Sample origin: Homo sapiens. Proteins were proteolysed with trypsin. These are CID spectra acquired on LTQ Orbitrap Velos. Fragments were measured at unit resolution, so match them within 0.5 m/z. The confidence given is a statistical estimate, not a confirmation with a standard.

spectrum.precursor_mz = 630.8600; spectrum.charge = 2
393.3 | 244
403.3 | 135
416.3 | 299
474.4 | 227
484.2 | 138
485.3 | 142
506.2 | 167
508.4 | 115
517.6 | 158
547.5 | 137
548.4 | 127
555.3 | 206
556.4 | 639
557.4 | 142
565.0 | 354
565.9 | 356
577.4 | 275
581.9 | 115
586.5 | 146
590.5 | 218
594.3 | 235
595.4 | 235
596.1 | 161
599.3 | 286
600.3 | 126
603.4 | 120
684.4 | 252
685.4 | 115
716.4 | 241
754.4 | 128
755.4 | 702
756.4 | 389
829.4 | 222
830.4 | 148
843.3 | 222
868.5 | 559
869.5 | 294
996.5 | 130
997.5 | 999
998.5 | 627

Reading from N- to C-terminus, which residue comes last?
Residue: lysine (K).

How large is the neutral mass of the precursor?
Subtract 1.00728 from the m/z and multiply the result by 2: 1259.705 Da.

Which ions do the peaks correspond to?
- y4, 484.2
- y5, 555.3
- y6, 684.4
- y7, 755.4
- y8, 868.5
- y9, 997.5
- b3, 393.3
- b4, 506.2
- b5, 577.4
- y6 13C, 685.4
- y7 13C, 756.4
- y8 13C, 869.5
- y9 13C, 998.5

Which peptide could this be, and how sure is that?
MK(+4.03)EIAEAYLGK(+4.03) - almost certain, 99%